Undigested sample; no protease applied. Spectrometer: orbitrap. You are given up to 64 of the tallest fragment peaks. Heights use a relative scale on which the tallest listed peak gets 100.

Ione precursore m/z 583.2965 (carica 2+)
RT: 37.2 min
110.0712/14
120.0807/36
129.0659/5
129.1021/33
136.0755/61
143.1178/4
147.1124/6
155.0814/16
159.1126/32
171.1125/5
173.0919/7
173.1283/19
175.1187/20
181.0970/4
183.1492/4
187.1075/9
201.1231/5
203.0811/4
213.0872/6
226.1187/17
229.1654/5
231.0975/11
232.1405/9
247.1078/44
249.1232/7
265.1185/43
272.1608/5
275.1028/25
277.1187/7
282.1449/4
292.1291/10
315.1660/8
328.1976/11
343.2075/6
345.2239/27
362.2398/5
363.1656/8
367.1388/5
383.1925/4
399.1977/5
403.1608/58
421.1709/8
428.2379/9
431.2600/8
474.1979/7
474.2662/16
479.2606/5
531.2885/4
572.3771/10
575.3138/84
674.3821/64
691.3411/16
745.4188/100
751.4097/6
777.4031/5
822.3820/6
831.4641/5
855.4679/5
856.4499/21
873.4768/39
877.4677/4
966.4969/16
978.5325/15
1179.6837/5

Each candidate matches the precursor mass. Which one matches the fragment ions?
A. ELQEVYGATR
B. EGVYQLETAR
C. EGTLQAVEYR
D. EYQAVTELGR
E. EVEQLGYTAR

Answer: D

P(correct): 99%
Peak annotations:
136.0755: Imm-Y
143.1178: internal AV-CO
171.1125: internal AV
173.1283: internal VT-CO
175.1187: y1
201.1231: internal VT
213.0872: internal TE-H2O
231.0975: internal TE
232.1405: y2
265.1185: a2
272.1608: internal AVT
275.1028: b2-H2O
292.1291: internal YQ
328.1976: y3-NH3
345.2239: y3
363.1656: internal YQA
403.1608: b3-H2O
421.1709: b3
428.2379: y8-H2O^2+
474.1979: b4-H2O
474.2662: y4
575.3138: y5
674.3821: y6
745.4188: y7
855.4679: y8-H2O
856.4499: y8-NH3
873.4768: y8